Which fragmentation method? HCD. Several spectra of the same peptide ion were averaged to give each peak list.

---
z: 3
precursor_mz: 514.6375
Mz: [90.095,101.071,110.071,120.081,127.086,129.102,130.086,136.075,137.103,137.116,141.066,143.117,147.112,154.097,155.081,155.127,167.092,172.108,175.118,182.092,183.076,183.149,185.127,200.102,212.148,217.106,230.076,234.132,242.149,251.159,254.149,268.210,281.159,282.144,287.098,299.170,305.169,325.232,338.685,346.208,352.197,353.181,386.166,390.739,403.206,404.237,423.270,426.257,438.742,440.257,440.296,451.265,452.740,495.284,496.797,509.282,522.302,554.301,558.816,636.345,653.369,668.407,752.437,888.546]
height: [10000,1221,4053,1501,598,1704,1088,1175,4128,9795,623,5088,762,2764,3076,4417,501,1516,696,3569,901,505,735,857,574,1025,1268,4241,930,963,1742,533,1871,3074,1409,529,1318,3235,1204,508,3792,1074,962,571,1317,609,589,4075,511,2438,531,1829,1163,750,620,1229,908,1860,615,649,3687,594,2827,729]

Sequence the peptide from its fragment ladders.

Precursor record: m/z 514.6375 | charge 3+ | neutral mass 1540.891 Da.

From the C-terminus, the y series, with water plus one proton (19.018) as its origin:
y1 155.127: +136.109 = K(+8.01)
y2 268.210: +113.083 = L/I
y3 325.232: +57.022 = G
y4 440.257: +115.025 = D
y5 554.301: +114.044 = N
y6 653.369: +99.068 = V
y7 752.437: +99.068 = V
y8 888.546: +136.109 = K(+8.01)
Step from the last y ion to MH+: 653.35 = a gap that this step does not resolve

b series, read from the N-terminus, beginning at a proton (1.007):
b2 200.102: +199.095 = a gap (could be A + Q, in either order)
b3 299.170: +99.068 = V

Given the precursor mass, the b ion at 299.170 and the y ion at 888.546 break bonds that are 355.19 apart: a gap that this step does not resolve

So far the sequence reads (199.095 Da)V(355.19 Da)K[Label:13C(6)15N(2)]VVNDGLK[Label:13C(6)15N(2)], with masses in place of the unread parts. L stands for leucine or isoleucine, which have the same mass.

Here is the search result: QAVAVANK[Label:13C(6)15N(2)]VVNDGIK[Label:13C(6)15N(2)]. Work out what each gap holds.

Gap 199.095 -> QA (199.096)
Gap 355.19 -> AVAN (355.186)
Calculated mass 1540.891 Da; observed 1540.891 Da.

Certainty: near certain, 99%
Fragment assignments: a(1) 101.071, y(1)-H2O 137.116, y(1) 155.127, a(2) 172.108, b(2)-H2O 182.092, b(2)-NH3 183.076, b(2) 200.102, int AVA 242.149, y(2) 268.210, b(3)-H2O 281.159, b(3)-NH3 282.144, int NDG 287.098, b(3) 299.170, y(3) 325.232, b(4)-H2O 352.197, b(4)-NH3 353.181, int VNDG 386.166, y(4) 440.257, b(5)-H2O 451.265, b(6)-H2O 522.302, y(5) 554.301, b(7)-H2O 636.345, y(6) 653.369, y(7) 752.437, y(8) 888.546